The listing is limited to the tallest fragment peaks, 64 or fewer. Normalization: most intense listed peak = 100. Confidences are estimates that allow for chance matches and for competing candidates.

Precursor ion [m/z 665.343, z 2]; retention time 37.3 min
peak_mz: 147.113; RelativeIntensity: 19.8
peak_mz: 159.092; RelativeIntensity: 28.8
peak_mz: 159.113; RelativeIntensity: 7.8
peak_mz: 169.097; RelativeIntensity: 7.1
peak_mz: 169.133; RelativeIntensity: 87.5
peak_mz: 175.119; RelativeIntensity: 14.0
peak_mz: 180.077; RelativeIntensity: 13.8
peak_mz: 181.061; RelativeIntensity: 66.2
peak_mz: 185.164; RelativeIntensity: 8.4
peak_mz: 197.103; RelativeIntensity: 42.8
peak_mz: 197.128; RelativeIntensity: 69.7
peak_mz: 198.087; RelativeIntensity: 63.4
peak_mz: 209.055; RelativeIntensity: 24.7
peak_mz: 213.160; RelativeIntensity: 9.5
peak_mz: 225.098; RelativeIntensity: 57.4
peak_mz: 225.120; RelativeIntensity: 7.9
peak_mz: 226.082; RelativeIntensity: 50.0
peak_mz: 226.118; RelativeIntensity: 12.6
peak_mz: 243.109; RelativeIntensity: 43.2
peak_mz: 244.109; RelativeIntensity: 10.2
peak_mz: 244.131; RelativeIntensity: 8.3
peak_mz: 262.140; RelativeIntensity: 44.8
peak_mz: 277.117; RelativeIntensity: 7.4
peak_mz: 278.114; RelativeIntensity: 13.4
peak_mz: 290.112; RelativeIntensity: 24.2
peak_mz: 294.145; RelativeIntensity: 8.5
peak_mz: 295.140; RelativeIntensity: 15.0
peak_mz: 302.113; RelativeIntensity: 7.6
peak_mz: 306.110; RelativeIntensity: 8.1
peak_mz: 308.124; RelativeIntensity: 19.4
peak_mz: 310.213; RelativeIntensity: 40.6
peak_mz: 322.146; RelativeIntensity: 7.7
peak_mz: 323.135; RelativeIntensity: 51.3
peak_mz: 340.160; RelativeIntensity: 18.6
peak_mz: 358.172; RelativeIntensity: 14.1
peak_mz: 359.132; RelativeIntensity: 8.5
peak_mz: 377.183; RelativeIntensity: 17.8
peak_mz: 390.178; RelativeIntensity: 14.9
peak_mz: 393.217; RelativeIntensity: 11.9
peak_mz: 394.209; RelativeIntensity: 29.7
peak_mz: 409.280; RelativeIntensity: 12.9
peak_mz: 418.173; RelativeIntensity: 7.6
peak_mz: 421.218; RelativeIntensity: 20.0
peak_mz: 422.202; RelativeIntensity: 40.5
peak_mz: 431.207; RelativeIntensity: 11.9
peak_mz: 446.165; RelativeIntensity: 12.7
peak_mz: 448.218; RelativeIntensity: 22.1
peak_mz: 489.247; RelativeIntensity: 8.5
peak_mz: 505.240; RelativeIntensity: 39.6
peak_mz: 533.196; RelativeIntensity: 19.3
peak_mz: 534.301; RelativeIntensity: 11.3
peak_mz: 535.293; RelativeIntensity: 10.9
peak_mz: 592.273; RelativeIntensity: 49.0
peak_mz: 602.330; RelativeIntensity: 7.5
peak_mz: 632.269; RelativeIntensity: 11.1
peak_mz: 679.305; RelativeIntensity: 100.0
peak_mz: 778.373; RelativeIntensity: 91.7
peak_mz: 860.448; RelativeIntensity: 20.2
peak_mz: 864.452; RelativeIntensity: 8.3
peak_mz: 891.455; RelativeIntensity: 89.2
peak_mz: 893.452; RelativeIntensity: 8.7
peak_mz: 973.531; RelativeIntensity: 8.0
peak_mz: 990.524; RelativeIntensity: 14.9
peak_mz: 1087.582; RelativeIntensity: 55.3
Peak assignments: y(6) 679.305, y(7) 778.373, y(8) 891.455, PV-CO internal 169.133, PV internal 197.128, b(2)-H2O 225.098, y(10) 1087.582, b(3)-NH3 323.135, b(2)-NH3 226.082, y(5) 592.273, y(2) 262.140, b(2) 243.109, PVI internal 310.213, b(4)-NH3 422.202, y(4) 505.240, imm. W 159.092, y(3) 448.218, b(4)-H2O 421.218, y(1) 147.113, b(3) 340.160, y(9) 990.524, PVIV internal 409.280, SGWD internal 446.165, b(5)-H2O 534.301, b(5)-NH3 535.293, GW internal 244.109, VI internal 213.160, GWD internal 359.132, VI-CO internal 185.164, b(9)-H2O 864.452, y(2)-H2O 244.131, SSGW internal 418.173, WD internal 302.113
Possible identities:
* QNPVIVSSGWDK (confidence 0.99)
Modifications: none
Calculated mass: 1328.6725 Da
Explained intensity: 68%
Cleavages seen: 10 of 11
Species: Madurella mycetomatis
Measured neutral mass: 1328.671 Da
Cleavage: one end was not made by the enzyme

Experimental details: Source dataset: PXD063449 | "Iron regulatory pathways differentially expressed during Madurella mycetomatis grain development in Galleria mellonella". This sample is of Madurella mycetomatis origin. Recorded for this sample: strain: MM55; material: mycelia; treatment: iron limitation; time: 7 days; medium: iron-deplete yeast nitrogen base with glucose and glutamine, pH 6.5; extract: SDS lysate, FASP tryptic digest. Digestion enzyme: trypsin. MS instrument: Q Exactive | fragmentation: HCD.